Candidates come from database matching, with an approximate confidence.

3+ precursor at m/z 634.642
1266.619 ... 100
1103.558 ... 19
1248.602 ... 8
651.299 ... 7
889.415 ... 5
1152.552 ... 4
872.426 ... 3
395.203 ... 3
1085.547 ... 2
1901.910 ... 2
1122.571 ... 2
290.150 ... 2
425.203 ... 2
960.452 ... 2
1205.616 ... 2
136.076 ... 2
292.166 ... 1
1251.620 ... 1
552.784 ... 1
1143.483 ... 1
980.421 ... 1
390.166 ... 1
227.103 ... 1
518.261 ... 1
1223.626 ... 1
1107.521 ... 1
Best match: STKKSVQYDDVPEYKD (confidence 90%)
Monoisotopic mass: 1900.9054 Da
Cleavages seen: 5 of 15
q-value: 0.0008
From protein: CD166 antigen (ALCAM, Q13740)
Organism: Homo sapiens
Observed mass: 1900.904 Da
Residues whose order the peaks leave open: S1-Q7, P12-E13, Y14-D16
Marked peaks: {"136.076": "imm Y", "425.203": "y3", "651.299": "y5", "980.421": "y8", "1143.483": "y9", "1152.552": "b10", "1223.626": "a11", "1251.620": "b11", "1901.910": "prec"}
Probably co-isolated: AAFAPREEGRY (2+, m/z 633.82): b3 290.150, y3 395.203, b8 872.426, b10 1085.547

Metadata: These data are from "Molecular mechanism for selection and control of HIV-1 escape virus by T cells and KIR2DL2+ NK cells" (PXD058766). Species in the dataset: Homo sapiens and Human immunodeficiency virus 1. Recorded for this sample: strain: CD4.221-C*12:02; material: B lymphoblastoid cells; treatment: HIV-1 NL4-3 PolV472A infection; genotype: virus Pol V472A mutant; time: 3 days post infection; extract: HLA class I peptides (W6/32 immunoprecipitation); fraction: odd fraction pool. These peptides were analyzed without prior protease digestion. What were the spectra measured on? Q Exactive HF.